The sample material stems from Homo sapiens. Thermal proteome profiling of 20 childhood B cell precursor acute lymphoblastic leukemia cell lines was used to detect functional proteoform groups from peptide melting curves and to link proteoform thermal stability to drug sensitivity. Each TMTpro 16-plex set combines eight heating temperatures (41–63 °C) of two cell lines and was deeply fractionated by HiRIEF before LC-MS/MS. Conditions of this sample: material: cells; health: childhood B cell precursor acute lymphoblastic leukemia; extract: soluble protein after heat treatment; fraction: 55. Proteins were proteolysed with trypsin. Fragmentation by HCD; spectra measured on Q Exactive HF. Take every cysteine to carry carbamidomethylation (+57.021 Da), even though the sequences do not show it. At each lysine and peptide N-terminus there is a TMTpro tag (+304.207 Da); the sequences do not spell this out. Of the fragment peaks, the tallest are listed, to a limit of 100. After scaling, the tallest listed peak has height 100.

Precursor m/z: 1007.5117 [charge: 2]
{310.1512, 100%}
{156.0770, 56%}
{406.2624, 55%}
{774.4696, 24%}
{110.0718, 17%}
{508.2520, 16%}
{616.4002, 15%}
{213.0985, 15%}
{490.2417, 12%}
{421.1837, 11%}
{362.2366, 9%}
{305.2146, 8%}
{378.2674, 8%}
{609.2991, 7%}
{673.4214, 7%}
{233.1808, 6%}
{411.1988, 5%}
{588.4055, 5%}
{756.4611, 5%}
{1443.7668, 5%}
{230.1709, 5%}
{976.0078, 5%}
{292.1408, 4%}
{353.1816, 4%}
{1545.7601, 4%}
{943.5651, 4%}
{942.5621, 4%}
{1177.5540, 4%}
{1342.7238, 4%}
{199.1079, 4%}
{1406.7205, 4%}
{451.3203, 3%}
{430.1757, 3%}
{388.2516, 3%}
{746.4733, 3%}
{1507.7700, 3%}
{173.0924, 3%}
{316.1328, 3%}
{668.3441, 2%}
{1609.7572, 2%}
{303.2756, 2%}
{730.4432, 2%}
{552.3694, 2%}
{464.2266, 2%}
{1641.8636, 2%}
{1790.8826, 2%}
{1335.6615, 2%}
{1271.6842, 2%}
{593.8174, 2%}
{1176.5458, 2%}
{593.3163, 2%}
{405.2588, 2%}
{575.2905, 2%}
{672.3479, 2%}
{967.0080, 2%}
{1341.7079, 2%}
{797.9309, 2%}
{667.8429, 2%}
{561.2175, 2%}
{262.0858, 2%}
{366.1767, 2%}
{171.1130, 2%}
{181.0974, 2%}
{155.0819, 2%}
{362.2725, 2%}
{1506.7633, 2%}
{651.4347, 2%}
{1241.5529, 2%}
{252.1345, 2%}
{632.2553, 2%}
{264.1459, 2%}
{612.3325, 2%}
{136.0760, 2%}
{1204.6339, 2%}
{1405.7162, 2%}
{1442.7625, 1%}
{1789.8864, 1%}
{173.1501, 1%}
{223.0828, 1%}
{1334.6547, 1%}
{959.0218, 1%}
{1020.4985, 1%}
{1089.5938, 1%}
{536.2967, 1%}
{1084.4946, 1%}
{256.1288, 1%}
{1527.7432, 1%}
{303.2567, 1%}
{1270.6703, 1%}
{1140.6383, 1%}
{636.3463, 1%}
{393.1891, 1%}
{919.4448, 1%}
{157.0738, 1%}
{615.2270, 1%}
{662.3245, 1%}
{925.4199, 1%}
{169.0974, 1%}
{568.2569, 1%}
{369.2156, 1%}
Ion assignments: 110.0718 = immonium H, 155.0819 = internal PG, 156.0770 = y1, 169.0974 = internal PA, 171.1130 = internal IG, 173.0924 = internal AT, 181.0974 = internal TP-H2O, 199.1079 = internal TP, 213.0985 = y2, 256.1288 = internal GTP, 262.0858 = internal M(ox)N, 292.1408 = y3-H2O, 305.2146 = whole tag, 310.1512 = y3, 316.1328 = internal PAM(ox), 353.1816 = internal PTPG, 369.2156 = internal PIGT, 378.2674 = a1, 393.1891 = y4-H2O, 406.2624 = b1, 411.1988 = y4, 430.1757 = internal PAM(ox)N, 490.2417 = y5-H2O, 508.2520 = y5, 561.2175 = internal PAM(ox)NM, 588.4055 = a3, 609.2991 = y6, 616.4002 = b3, 632.2553 = internal PAM(ox)NMA, 662.3245 = y7-H2O, 673.4214 = b4, 746.4733 = a5, 756.4611 = b5-H2O, 774.4696 = b5, 925.4199 = y9, 942.5621 = b7, 943.5651 = b7 iso1, 1089.5938 = b8, 1176.5458 = y12-CH4SO, 1405.7162 = b11, 1442.7625 = b12-CH4SO, 1506.7633 = b12, 1507.7700 = b12 iso1
First choice: TPIGTPAM(ox)NMATPTPGH [high]
PTMs: oxidation on M8 | Elemental formula: C80[13C]7H141N21[15N]2O27S2 | Monoisotopic mass: 2012.9984 Da | Precursor mass error: +5.2 ppm | Backbone bonds with an ion: 12 of 16 | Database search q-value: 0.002 | Source protein: Splicing factor 3B subunit 1 (SF3B1, O75533) | Location: 358-374 | Neutral mass: 2013.009 Da | Termini: one end was not made by the enzyme